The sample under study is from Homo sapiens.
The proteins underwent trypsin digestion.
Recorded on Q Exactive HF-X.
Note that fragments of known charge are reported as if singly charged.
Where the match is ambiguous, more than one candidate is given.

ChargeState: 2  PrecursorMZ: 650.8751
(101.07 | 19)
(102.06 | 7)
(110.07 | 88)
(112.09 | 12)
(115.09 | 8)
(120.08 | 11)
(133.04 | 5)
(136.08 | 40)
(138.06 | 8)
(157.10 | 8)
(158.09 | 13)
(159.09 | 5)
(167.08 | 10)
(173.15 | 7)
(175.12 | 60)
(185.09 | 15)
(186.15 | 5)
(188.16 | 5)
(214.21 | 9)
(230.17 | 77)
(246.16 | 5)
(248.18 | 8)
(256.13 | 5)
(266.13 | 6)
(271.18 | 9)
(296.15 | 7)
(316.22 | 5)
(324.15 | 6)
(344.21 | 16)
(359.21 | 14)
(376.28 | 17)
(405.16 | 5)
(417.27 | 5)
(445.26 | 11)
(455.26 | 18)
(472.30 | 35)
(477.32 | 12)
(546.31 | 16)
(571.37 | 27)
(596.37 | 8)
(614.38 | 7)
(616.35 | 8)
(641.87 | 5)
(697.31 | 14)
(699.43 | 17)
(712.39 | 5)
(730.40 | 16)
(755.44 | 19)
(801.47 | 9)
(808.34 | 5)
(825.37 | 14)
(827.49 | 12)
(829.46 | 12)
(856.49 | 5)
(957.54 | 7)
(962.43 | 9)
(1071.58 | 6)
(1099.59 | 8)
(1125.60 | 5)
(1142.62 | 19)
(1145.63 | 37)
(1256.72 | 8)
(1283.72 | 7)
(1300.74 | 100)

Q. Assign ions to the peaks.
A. y1 (175.12); y7 (755.44); y8 (856.49); y9 (957.54); b1 (344.21); b2 (445.26); b3 (546.31); b5 (730.40); b6 (829.46); y1-NH3 (158.09); y2-NH3 (271.18); y4-NH3 (455.26); b5-H2O (712.39); a1 (316.22); a2 (417.27); a6 (801.47); parent-H2O++ (641.87); parent (1300.74); R-NH3 immonium (112.09); whole tag (230.17)

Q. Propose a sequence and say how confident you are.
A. (+229.16)-NTTPSVPSLR
Confidence: secure

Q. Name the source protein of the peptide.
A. Protein VCF1 (VCF1, Q969W3), residues 45 to 54.

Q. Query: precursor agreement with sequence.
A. The computed m/z is 650.8748; the error is therefore +0.5 ppm.